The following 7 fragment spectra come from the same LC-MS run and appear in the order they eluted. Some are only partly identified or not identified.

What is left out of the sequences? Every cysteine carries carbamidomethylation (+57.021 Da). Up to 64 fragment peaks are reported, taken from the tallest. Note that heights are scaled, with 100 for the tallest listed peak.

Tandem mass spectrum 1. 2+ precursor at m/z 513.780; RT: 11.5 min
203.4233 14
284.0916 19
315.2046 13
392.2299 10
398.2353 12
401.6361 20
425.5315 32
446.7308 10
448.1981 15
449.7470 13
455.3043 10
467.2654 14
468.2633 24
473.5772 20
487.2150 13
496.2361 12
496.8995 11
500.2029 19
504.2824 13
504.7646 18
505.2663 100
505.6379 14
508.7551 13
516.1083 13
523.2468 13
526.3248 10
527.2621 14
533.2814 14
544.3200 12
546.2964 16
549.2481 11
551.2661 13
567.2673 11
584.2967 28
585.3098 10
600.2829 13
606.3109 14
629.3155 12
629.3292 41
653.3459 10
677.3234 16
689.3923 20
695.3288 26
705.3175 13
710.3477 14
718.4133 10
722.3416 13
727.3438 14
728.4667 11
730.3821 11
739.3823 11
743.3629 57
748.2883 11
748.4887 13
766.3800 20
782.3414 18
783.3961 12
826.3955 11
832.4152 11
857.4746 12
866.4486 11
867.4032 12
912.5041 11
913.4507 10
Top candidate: K(+42.01)LNDAQAPK, weak, 50%; or (+42.01)-KLNDAQAPK, very weak, 30%
The peaks do not settle the modification site.
Fragment matches for the leading candidate:
203.4233 14 ?
284.0916 19 ?
315.2046 13 y3+
392.2299 10 ?
398.2353 12 b3+
401.6361 20 ?
425.5315 32 ?
446.7308 10 ?
448.1981 15 ?
449.7470 13 ?
455.3043 10 ?
467.2654 14 ?
468.2633 24 ?
473.5772 20 ?
487.2150 13 ?
496.2361 12 b4-NH3+
496.8995 11 ?
500.2029 19 ?
504.2824 13 ?
504.7646 18 p-H2O++
505.2663 100 p-NH3++
505.6379 14 ?
508.7551 13 ?
516.1083 13 ?
523.2468 13 ?
526.3248 10 ?
527.2621 14 ?
533.2814 14 ?
544.3200 12 ?
546.2964 16 ?
549.2481 11 ?
551.2661 13 ?
567.2673 11 b5-NH3+
584.2967 28 b5+
585.3098 10 ?
600.2829 13 ?
606.3109 14 ?
629.3155 12 ?
629.3292 41 y6+
653.3459 10 ?
677.3234 16 ?
689.3923 20 ?
695.3288 26 b6-NH3+
705.3175 13 ?
710.3477 14 ?
718.4133 10 ?
722.3416 13 ?
727.3438 14 ?
728.4667 11 ?
730.3821 11 ?
739.3823 11 ?
743.3629 57 y7+
748.2883 11 ?
748.4887 13 ?
766.3800 20 b7-NH3+
782.3414 18 ?
783.3961 12 b7+
826.3955 11 ?
832.4152 11 ?
857.4746 12 ?
866.4486 11 ?
867.4032 12 ?
912.5041 11 ?
913.4507 10 ?

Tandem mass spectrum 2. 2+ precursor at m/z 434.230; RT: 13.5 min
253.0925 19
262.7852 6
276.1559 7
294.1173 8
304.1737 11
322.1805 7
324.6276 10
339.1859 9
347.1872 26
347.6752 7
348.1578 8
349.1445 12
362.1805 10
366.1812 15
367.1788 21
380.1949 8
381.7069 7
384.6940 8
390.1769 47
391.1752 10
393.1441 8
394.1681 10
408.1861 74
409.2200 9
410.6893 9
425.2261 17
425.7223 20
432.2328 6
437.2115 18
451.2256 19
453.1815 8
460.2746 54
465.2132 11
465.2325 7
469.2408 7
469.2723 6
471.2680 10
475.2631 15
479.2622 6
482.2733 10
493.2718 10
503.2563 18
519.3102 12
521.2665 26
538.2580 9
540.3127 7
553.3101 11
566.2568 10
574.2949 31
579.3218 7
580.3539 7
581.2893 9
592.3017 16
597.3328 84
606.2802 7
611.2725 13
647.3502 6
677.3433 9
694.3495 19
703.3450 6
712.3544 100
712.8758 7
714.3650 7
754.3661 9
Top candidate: (+42.01)-LDHLAEK, strong, 85%
Theoretical neutral mass: 866.4498 Da | Intensity explained: 62% | Residues the ladder does not order: E6-K7
Fragment matches:
253.0925 19 internal DH
262.7852 6 ?
276.1559 7 y2+
294.1173 8 ?
304.1737 11 ?
322.1805 7 ?
324.6276 10 ?
339.1859 9 ?
347.1872 26 y3+
347.6752 7 y6-H2O++
348.1578 8 ?
349.1445 12 ?
362.1805 10 ?
366.1812 15 ?
367.1788 21 ?
380.1949 8 a3+
381.7069 7 ?
384.6940 8 ?
390.1769 47 b3-H2O+
391.1752 10 ?
393.1441 8 ?
394.1681 10 ?
408.1861 74 b3+
409.2200 9 ?
410.6893 9 ?
425.2261 17 p-H2O++
425.7223 20 p-NH3++
432.2328 6 ?
437.2115 18 internal DHLA
451.2256 19 internal HLAE
453.1815 8 ?
460.2746 54 y4+
465.2132 11 ?
465.2325 7 ?
469.2408 7 ?
469.2723 6 ?
471.2680 10 ?
475.2631 15 ?
479.2622 6 ?
482.2733 10 ?
493.2718 10 a4+
503.2563 18 b4-H2O+
519.3102 12 ?
521.2665 26 b4+
538.2580 9 ?
540.3127 7 ?
553.3101 11 ?
566.2568 10 ?
574.2949 31 b5-H2O+
579.3218 7 y5-H2O+
580.3539 7 ?
581.2893 9 ?
592.3017 16 b5+
597.3328 84 y5+
606.2802 7 ?
611.2725 13 ?
647.3502 6 ?
677.3433 9 ?
694.3495 19 y6-H2O+
703.3450 6 b6-H2O+
712.3544 100 y6+
712.8758 7 ?
714.3650 7 ?
754.3661 9 ?

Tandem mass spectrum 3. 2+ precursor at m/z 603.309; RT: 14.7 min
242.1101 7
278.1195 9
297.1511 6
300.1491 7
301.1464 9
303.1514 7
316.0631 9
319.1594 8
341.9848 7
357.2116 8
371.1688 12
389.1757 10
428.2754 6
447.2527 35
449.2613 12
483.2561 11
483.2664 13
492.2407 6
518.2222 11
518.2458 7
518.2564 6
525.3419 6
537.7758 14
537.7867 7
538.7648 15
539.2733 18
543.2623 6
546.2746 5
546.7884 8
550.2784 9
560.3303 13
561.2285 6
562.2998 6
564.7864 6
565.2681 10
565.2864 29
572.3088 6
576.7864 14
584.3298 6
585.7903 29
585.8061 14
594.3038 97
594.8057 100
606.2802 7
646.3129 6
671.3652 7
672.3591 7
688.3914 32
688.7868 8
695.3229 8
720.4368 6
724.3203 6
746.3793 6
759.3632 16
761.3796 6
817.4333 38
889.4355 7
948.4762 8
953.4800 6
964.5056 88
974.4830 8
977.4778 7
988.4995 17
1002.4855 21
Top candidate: (+42.01)-AQFEQLKDGK, moderate, 80%
Fragment matches:
242.1101 7 b2+
278.1195 9 ?
297.1511 6 ?
300.1491 7 ?
301.1464 9 y3-H2O+
303.1514 7 ?
316.0631 9 ?
319.1594 8 y3+
341.9848 7 ?
357.2116 8 internal LKD
371.1688 12 b3-H2O+
389.1757 10 b3+
428.2754 6 ?
447.2527 35 y4+
449.2613 12 ?
483.2561 11 ?
483.2664 13 ?
492.2407 6 ?
518.2222 11 b4+
518.2458 7 ?
518.2564 6 internal FEQL
525.3419 6 ?
537.7758 14 ?
537.7867 7 y9-H2O++
538.7648 15 ?
539.2733 18 ?
543.2623 6 ?
546.2746 5 ?
546.7884 8 y9++
550.2784 9 ?
560.3303 13 y5+
561.2285 6 ?
562.2998 6 ?
564.7864 6 ?
565.2681 10 ?
565.2864 29 ?
572.3088 6 ?
576.7864 14 ?
584.3298 6 ?
585.7903 29 ?
585.8061 14 ?
594.3038 97 p-H2O++
594.8057 100 p-NH3++
606.2802 7 ?
646.3129 6 ?
671.3652 7 y6-NH3+
672.3591 7 ?
688.3914 32 y6+
688.7868 8 ?
695.3229 8 ?
720.4368 6 ?
724.3203 6 ?
746.3793 6 ?
759.3632 16 b6+
761.3796 6 ?
817.4333 38 y7+
889.4355 7 ?
948.4762 8 ?
953.4800 6 ?
964.5056 88 y8+
974.4830 8 a8+
977.4778 7 ?
988.4995 17 ?
1002.4855 21 b8+

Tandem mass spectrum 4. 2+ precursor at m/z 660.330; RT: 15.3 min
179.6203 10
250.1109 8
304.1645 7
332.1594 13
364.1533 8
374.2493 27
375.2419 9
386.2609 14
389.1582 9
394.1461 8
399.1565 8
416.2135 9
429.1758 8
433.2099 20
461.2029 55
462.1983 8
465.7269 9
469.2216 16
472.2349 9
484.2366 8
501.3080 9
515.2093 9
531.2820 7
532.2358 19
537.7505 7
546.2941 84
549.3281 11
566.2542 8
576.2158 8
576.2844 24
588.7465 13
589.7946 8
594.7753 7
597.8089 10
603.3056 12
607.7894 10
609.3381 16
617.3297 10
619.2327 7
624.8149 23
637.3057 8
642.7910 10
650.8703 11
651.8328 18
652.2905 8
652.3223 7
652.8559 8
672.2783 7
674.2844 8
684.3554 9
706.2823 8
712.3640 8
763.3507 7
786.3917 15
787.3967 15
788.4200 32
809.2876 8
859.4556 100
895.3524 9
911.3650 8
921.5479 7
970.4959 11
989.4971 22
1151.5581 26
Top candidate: (+26.02)-AAYEAELGDARK, strong, 85%
Theoretical neutral mass: 1318.6517 Da | Intensity explained: 43% | Protein's organism: Homo sapiens | Residues the ladder does not order: A1-A2, E6-L7, G8-D9, A10-K12
Fragment matches:
179.6203 10 ?
250.1109 8 ?
304.1645 7 a3+
332.1594 13 b3+
364.1533 8 ?
374.2493 27 y3+
375.2419 9 ?
386.2609 14 ?
389.1582 9 ?
394.1461 8 ?
399.1565 8 ?
416.2135 9 ?
429.1758 8 ?
433.2099 20 ?
461.2029 55 b4+
462.1983 8 ?
465.7269 9 ?
469.2216 16 ?
472.2349 9 ?
484.2366 8 ?
501.3080 9 ?
515.2093 9 ?
531.2820 7 ?
532.2358 19 b5+
537.7505 7 ?
546.2941 84 y5+
549.3281 11 ?
566.2542 8 ?
576.2158 8 ?
576.2844 24 y10++
588.7465 13 ?
589.7946 8 ?
594.7753 7 ?
597.8089 10 ?
603.3056 12 ?
607.7894 10 ?
609.3381 16 ?
617.3297 10 ?
619.2327 7 ?
624.8149 23 ?
637.3057 8 ?
642.7910 10 ?
650.8703 11 ?
651.8328 18 ?
652.2905 8 ?
652.3223 7 ?
652.8559 8 ?
672.2783 7 ?
674.2844 8 ?
684.3554 9 ?
706.2823 8 ?
712.3640 8 ?
763.3507 7 ?
786.3917 15 ?
787.3967 15 ?
788.4200 32 y7+
809.2876 8 ?
859.4556 100 y8+
895.3524 9 ?
911.3650 8 ?
921.5479 7 ?
970.4959 11 y9-H2O+
989.4971 22 ?
1151.5581 26 y10+

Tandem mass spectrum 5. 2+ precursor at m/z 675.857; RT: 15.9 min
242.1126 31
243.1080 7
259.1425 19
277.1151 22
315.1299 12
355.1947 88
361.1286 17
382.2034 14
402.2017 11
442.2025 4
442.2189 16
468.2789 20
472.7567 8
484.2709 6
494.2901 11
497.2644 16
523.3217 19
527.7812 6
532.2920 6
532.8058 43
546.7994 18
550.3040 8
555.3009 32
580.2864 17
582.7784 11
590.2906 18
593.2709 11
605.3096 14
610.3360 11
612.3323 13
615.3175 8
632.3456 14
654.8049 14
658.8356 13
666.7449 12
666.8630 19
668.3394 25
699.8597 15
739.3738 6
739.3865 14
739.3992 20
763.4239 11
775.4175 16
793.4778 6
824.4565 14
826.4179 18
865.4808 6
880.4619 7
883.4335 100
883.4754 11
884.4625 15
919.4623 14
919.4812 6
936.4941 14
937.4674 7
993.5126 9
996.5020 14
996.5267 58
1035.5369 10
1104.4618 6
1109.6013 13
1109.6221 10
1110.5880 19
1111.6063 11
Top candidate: (+26.02)-SQLLGSAHEVQR, moderate, 70%
Fragment matches:
242.1126 31 b2+
243.1080 7 ?
259.1425 19 ?
277.1151 22 ?
315.1299 12 ?
355.1947 88 b3+
361.1286 17 ?
382.2034 14 ?
402.2017 11 b8-NH3++
442.2025 4 ?
442.2189 16 y8++
468.2789 20 b4+
472.7567 8 ?
484.2709 6 ?
494.2901 11 ?
497.2644 16 ?
523.3217 19 ?
527.7812 6 ?
532.2920 6 ?
532.8058 43 ?
546.7994 18 y10-NH3++
550.3040 8 ?
555.3009 32 y10++
580.2864 17 b11-NH3++
582.7784 11 ?
590.2906 18 ?
593.2709 11 ?
605.3096 14 ?
610.3360 11 y11-H2O++
612.3323 13 b6+
615.3175 8 ?
632.3456 14 ?
654.8049 14 ?
658.8356 13 ?
666.7449 12 ?
666.8630 19 p-H2O++
668.3394 25 y5+
699.8597 15 ?
739.3738 6 ?
739.3865 14 y6+
739.3992 20 ?
763.4239 11 ?
775.4175 16 ?
793.4778 6 ?
824.4565 14 ?
826.4179 18 y7+
865.4808 6 ?
880.4619 7 ?
883.4335 100 y8+
883.4754 11 ?
884.4625 15 ?
919.4623 14 ?
919.4812 6 ?
936.4941 14 ?
937.4674 7 ?
993.5126 9 ?
996.5020 14 ?
996.5267 58 y9+
1035.5369 10 ?
1104.4618 6 ?
1109.6013 13 y10+
1109.6221 10 ?
1110.5880 19 ?
1111.6063 11 ?

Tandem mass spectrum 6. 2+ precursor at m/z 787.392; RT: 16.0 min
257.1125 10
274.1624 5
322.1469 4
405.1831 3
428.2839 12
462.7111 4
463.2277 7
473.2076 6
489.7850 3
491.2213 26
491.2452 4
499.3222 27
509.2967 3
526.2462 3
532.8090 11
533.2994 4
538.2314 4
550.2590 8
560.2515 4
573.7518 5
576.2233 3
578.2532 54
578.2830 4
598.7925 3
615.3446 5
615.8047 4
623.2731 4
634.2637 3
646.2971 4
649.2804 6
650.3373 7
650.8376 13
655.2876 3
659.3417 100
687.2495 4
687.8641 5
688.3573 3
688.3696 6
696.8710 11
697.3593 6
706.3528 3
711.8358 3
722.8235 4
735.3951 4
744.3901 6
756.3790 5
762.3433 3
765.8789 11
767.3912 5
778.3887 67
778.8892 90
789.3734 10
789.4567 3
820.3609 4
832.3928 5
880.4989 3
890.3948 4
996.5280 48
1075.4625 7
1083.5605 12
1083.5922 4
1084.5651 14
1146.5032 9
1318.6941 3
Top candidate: (+26.02)-ETPHSPGVEDAPIAK, very weak, 35%
Fragment matches:
257.1125 10 b2+
274.1624 5 ?
322.1469 4 internal PHS
405.1831 3 ?
428.2839 12 y4+
462.7111 4 ?
463.2277 7 a4+
473.2076 6 b4-H2O+
489.7850 3 ?
491.2213 26 b4+
491.2452 4 ?
499.3222 27 y5+
509.2967 3 ?
526.2462 3 ?
532.8090 11 ?
533.2994 4 ?
538.2314 4 b10++
550.2590 8 a5+
560.2515 4 ?
573.7518 5 b11++
576.2233 3 ?
578.2532 54 b5+
578.2830 4 ?
598.7925 3 ?
615.3446 5 ?
615.8047 4 ?
623.2731 4 ?
634.2637 3 ?
646.2971 4 ?
649.2804 6 ?
650.3373 7 y13-H2O++
650.8376 13 ?
655.2876 3 ?
659.3417 100 y13++
687.2495 4 ?
687.8641 5 ?
688.3573 3 ?
688.3696 6 ?
696.8710 11 ?
697.3593 6 ?
706.3528 3 ?
711.8358 3 ?
722.8235 4 ?
735.3951 4 ?
744.3901 6 ?
756.3790 5 ?
762.3433 3 ?
765.8789 11 ?
767.3912 5 ?
778.3887 67 p-H2O++
778.8892 90 p-H2O++ iso1
789.3734 10 ?
789.4567 3 ?
820.3609 4 ?
832.3928 5 ?
880.4989 3 ?
890.3948 4 ?
996.5280 48 y10+
1075.4625 7 b10+
1083.5605 12 y11+
1083.5922 4 ?
1084.5651 14 y11+ iso1
1146.5032 9 b11+
1318.6941 3 ?

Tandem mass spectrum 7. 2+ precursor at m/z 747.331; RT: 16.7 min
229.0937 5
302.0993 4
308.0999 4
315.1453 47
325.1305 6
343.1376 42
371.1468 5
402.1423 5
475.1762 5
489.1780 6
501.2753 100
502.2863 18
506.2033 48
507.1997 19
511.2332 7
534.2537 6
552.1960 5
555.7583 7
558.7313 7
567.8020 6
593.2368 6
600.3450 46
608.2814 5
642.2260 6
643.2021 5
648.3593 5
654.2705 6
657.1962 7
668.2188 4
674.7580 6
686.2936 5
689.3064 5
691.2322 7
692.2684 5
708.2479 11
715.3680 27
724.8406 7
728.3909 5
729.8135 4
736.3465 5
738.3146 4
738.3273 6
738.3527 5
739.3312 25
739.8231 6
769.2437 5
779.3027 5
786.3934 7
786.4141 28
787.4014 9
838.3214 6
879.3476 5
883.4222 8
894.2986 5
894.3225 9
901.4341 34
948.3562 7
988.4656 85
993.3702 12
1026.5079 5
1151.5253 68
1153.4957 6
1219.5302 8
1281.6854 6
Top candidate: (+42.01)-NWYSDADVPASAR, moderate, 80%
Fragment matches:
229.0937 5 ?
302.0993 4 internal DAD
308.0999 4 ?
315.1453 47 a2+
325.1305 6 b2-H2O+
343.1376 42 b2+
371.1468 5 ?
402.1423 5 ?
475.1762 5 ?
489.1780 6 b3-NH3+
501.2753 100 y5+
502.2863 18 ?
506.2033 48 b3+
507.1997 19 ?
511.2332 7 ?
534.2537 6 ?
552.1960 5 ?
555.7583 7 ?
558.7313 7 ?
567.8020 6 ?
593.2368 6 b4+
600.3450 46 y6+
608.2814 5 ?
642.2260 6 ?
643.2021 5 ?
648.3593 5 ?
654.2705 6 ?
657.1962 7 ?
668.2188 4 ?
674.7580 6 ?
686.2936 5 ?
689.3064 5 ?
691.2322 7 b5-NH3+
692.2684 5 ?
708.2479 11 ?
715.3680 27 y7+
724.8406 7 ?
728.3909 5 ?
729.8135 4 ?
736.3465 5 ?
738.3146 4 ?
738.3273 6 p-H2O++
738.3527 5 ?
739.3312 25 ?
739.8231 6 ?
769.2437 5 ?
779.3027 5 b6+
786.3934 7 ?
786.4141 28 y8+
787.4014 9 ?
838.3214 6 ?
879.3476 5 ?
883.4222 8 y9-H2O+
894.2986 5 ?
894.3225 9 b7+
901.4341 34 y9+
948.3562 7 ?
988.4656 85 y10+
993.3702 12 ?
1026.5079 5 ?
1151.5253 68 y11+
1153.4957 6 ?
1219.5302 8 ?
1281.6854 6 ?

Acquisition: Organism of origin: Homo sapiens. The sample: strain: HIEC-6; treatment: anti-Golm1 (GP73) antibody pull-down; extract: immunoprecipitation. Proteolytic enzyme: trypsin. Analysis was carried out on Bruker Daltonics timsTOF series.